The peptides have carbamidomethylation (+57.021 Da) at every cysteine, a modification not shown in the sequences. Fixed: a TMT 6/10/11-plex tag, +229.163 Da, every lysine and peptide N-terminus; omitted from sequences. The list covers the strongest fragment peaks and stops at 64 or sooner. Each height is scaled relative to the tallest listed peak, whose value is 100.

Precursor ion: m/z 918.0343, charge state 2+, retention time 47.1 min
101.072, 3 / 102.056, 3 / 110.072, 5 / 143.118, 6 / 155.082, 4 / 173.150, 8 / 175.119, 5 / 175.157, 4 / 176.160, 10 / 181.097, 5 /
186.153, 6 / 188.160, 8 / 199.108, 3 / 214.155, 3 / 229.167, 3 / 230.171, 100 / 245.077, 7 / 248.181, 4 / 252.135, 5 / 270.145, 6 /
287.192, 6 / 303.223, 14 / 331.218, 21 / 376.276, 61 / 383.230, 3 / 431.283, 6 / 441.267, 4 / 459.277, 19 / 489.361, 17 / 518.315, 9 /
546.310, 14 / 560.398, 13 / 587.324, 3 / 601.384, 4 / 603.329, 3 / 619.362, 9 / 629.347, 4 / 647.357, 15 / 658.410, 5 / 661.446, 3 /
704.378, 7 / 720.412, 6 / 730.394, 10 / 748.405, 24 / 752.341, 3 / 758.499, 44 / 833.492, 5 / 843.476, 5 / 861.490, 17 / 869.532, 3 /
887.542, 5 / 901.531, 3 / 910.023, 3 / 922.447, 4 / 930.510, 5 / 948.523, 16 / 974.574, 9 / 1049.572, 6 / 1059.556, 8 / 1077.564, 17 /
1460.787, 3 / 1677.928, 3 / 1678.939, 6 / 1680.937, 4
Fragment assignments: y1 (376.276); y2 (489.361); y3 (560.398); y4 (661.446); y5 (758.499); y6 (887.542); y7 (974.574); b1 (331.218); b2 (459.277); b3 (546.310); b4 (647.357); b5 (748.405); b6 (861.490); b7 (948.523); b8 (1077.564); y6-H2O (869.532); b2-H2O (441.267); b4-H2O (629.347); b5-H2O (730.394); b6-H2O (843.476); b7-H2O (930.510); b8-H2O (1059.556); a1 (303.223); a2 (431.283); a3 (518.315); a4 (619.362); a5 (720.412); a6 (833.492); a8 (1049.572); int(PT-H2O) (181.097); int(PT) (199.108); int(PTA-H2O) (252.135); int(PTA) (270.145); int(PTAI) (383.230); imm Q (101.072); imm E (102.056); whole tag (230.171)
Interpretation: TQSTTLSEPTAIK
Estimated confidence: 0.99
Chemical formula: C74[13C]8H141N17[15N]2O27; Theoretical neutral mass: 1834.0453 Da; Mass error: +4.7 ppm; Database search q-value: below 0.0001; Source protein: Dystrophin (Dmd, P11531); Taxon: Mus musculus; Precursor neutral mass: 1834.054 Da

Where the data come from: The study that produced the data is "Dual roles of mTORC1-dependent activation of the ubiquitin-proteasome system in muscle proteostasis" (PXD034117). The sample was obtained from Mus musculus. The protease here was trypsin. The instrument used was Q Exactive HF.